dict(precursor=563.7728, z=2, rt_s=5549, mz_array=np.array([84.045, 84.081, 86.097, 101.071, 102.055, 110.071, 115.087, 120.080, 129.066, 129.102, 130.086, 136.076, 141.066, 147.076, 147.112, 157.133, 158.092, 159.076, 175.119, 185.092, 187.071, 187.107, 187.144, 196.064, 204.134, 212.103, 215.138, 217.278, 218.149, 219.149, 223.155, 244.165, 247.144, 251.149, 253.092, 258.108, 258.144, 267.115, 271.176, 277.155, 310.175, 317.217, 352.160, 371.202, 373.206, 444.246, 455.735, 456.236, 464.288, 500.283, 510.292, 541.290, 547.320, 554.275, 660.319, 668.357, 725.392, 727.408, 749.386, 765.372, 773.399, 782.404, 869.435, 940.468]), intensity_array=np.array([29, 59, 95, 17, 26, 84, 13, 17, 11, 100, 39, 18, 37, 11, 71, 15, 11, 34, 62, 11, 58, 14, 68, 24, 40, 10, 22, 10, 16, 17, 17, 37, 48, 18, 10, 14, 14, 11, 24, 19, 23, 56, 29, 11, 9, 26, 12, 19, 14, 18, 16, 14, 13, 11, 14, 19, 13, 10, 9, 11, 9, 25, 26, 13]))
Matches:
* ADASNSASLYK	99%
Modified residues: none
Error: +0.7 ppm
Cleavages seen: 7 of 10
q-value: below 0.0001
Protein match: Macrophage-capping protein (capgb, A0A8M9PW43)
Species: Danio rerio
Peak labels:
  84.081 imm(K-NH3)
  86.097 imm(L/I)
  129.102 y1-H2O
  130.086 y1-NH3
  136.076 imm(Y)
  147.112 y1
  159.076 a2
  187.071 b2
  258.108 b3
  310.175 y2
  510.292 y4
  668.357 y6
  765.372 y7-NH3
  782.404 y7
  869.435 y8
  940.468 y9

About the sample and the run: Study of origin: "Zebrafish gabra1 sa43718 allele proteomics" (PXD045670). The sample derives from Danio rerio. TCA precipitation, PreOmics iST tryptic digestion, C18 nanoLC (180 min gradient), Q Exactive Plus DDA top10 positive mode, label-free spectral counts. The sample: material: whole brain homogenate. Peptides were produced with trypsin as the protease.